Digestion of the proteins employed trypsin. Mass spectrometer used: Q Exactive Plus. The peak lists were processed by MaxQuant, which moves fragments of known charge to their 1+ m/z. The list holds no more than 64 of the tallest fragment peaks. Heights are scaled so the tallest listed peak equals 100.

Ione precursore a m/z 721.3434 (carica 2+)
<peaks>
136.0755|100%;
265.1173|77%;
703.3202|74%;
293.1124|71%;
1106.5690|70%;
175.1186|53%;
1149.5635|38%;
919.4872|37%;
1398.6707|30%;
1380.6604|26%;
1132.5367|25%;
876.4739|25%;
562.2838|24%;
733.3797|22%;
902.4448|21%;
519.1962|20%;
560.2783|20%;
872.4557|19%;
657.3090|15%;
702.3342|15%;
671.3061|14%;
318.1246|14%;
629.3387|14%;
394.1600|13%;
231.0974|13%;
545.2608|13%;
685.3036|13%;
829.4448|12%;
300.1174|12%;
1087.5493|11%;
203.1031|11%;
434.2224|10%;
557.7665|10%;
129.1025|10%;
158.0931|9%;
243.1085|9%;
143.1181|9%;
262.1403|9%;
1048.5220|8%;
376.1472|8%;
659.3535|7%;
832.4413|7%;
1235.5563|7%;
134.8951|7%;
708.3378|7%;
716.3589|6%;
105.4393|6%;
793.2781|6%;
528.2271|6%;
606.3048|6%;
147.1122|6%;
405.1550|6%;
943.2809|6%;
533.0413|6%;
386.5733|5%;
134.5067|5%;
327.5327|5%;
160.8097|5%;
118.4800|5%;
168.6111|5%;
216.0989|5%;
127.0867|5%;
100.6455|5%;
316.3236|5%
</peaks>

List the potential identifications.
YETESVK(carb)QATDK
Probability correct: 90%

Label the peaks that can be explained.
129.1025 [y(1)-H2O], 136.0755 [Imm-Y], 147.1122 [y(1)], 203.1031 [internal-ET-CO], 231.0974 [internal-ET], 262.1403 [y(2)], 265.1173 [a(2)], 293.1124 [b(2)], 376.1472 [b(3)-H2O], 394.1600 [b(3)], 434.2224 [y(4)], 545.2608 [y(5)-NH3], 562.2838 [y(5)], 716.3589 [y(6)-NH3], 733.3797 [y(6)], 832.4413 [y(7)], 902.4448 [y(8)-NH3], 919.4872 [y(8)], 1048.5220 [y(9)], 1132.5367 [y(10)-NH3], 1149.5635 [y(10)]

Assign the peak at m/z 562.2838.
mz=562.2838; ion=y(5); description=the last 5 residues (QATDK), charge 1+

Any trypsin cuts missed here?
Count: 0.